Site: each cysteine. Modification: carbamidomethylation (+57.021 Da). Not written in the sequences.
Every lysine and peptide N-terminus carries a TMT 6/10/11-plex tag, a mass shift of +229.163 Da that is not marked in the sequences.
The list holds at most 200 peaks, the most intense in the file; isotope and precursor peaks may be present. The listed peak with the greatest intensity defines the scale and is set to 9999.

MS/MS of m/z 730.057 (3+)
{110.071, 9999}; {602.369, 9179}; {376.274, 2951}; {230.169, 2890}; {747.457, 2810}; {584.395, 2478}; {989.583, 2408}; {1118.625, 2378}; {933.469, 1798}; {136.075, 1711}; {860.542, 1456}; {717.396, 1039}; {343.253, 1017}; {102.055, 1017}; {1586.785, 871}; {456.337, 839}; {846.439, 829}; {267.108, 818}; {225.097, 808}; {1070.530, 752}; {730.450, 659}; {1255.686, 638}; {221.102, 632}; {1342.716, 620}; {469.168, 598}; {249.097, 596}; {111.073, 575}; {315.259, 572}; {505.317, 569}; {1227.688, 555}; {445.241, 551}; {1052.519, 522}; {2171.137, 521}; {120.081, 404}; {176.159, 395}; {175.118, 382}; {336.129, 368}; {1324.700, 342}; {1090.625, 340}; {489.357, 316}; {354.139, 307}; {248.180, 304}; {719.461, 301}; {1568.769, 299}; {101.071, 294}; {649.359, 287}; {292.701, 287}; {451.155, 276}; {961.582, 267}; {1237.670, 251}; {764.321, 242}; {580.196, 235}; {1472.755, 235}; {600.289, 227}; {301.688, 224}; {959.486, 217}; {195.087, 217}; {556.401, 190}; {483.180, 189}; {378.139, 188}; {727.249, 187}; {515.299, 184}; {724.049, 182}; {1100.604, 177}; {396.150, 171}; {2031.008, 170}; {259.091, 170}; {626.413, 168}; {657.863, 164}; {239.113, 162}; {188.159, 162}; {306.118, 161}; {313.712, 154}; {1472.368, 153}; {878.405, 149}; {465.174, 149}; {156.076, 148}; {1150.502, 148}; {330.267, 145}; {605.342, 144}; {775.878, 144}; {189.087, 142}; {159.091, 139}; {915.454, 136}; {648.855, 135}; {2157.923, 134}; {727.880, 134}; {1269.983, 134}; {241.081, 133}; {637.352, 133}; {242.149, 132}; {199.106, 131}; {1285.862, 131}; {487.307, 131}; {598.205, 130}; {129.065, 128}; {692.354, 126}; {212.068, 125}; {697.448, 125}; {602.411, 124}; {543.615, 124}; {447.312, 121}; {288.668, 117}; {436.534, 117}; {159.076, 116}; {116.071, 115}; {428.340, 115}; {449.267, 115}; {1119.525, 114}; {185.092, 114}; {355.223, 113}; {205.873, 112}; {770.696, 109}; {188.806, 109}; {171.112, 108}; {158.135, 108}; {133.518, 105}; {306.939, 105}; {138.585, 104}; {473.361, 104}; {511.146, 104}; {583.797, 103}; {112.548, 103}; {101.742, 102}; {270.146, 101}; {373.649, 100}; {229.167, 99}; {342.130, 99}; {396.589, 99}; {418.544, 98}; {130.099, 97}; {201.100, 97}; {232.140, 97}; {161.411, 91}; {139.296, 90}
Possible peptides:
- LLQYLEEHSEDPEK, very strong
Modifications: only the fixed ones; Elemental formula: C92[13C]8H156N20[15N]2O32; Calculated monoisotopic mass: 2187.1465 Da; Cleavages seen: 13 of 13; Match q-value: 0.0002; Protein's organism: Nematostella vectensis; Residues the ladder does not order: none
Ions assigned: 376.274: y1 +K, 505.317: y2 +E, 602.369: y3 +P, 301.688: y3++, 717.396: y4 +D, 846.439: y5 +E, 933.469: y6 +S, 1070.530: y7 +H, 600.289: y8++ +E, 343.253: b1 +L, 456.337: b2 +L, 584.395: b3 +Q, 747.457: b4 +Y, 860.542: b5 +L, 989.583: b6 +E, 1118.625: b7 +E, 1255.686: b8 +H, 1342.716: b9 +S, 1586.785: b11 +ED, 487.307: y2-H2O, 915.454: y6-H2O, 1052.519: y7-H2O, 1237.670: b8-H2O, 1324.700: b9-H2O, 1568.769: b11-H2O, 315.259: a1, 428.340: a2, 556.401: a3, 719.461: a4, 1090.625: a7, 1227.688: a8, 724.049: prec-H2O+++, 225.097: int(HS), 239.113: int(EH-CO), 241.081: int(EE-H2O), 242.149: int(LQ), 249.097: int(EH-H2O), 259.091: int(EE), 267.108: int(EH), 336.129: int(EHS-H2O), 342.130: int(EDP), 354.139: int(EHS), 378.139: int(EEH-H2O), 396.150: int(EEH), 469.168: int(HSED), 483.180: int(EEHS), 101.071: imm. Q, 102.055: imm. E, 110.071: imm. H, 136.075: imm. Y, 230.169: whole tag, 111.073: imm. H iso1

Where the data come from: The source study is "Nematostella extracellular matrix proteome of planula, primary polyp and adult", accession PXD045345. Species of origin: Nematostella vectensis. The sample was digested using trypsin. Source instrument: Q Exactive.